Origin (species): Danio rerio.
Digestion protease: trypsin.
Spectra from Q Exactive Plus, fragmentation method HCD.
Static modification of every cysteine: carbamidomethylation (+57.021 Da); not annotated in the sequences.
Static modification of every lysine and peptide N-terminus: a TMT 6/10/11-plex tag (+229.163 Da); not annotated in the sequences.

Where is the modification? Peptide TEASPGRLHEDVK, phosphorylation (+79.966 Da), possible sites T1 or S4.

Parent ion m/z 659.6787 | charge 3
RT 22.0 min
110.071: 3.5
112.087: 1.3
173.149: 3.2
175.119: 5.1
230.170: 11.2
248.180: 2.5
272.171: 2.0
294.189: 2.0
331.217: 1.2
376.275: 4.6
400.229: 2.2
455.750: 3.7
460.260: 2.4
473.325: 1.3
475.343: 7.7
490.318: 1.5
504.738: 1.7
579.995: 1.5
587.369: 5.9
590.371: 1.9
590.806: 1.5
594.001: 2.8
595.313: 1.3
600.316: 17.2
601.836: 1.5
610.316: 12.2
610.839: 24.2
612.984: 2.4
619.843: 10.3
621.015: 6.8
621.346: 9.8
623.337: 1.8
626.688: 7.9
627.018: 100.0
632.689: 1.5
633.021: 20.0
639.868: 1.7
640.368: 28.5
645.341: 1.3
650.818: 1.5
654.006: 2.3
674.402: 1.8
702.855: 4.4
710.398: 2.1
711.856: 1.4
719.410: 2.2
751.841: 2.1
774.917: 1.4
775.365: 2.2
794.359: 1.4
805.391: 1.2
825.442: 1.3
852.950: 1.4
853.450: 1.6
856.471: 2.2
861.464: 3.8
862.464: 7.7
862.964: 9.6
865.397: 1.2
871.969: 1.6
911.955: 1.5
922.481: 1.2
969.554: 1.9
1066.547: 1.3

It sits on S4: TEAS[Phospho]PGRLHEDVK. b(1) at 331.217 and b(2) at 460.260 can be matched with the modification on S4, but not with it on T1.

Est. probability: 99%
Fragment matches:
110.071	H immonium
112.087	R-NH3 immonium
230.170	intact tag
331.217	b(1)
376.275	y(1)
455.750	b(7)-H3PO4 2+
460.260	b(2)
475.343	y(2)
504.738	b(7) 2+
590.371	y(3)
600.316	b(4)-H3PO4
627.018	prec-H3PO4 3+
640.368	y(9) 2+
645.341	b(10)-H3PO4 2+
654.006	prec-NH3 3+
702.855	b(11)-H3PO4 2+
710.398	y(11)-H3PO4 2+
719.410	y(4)
751.841	b(11) 2+
774.917	y(12)-H3PO4 2+
856.471	y(5)
969.554	y(6)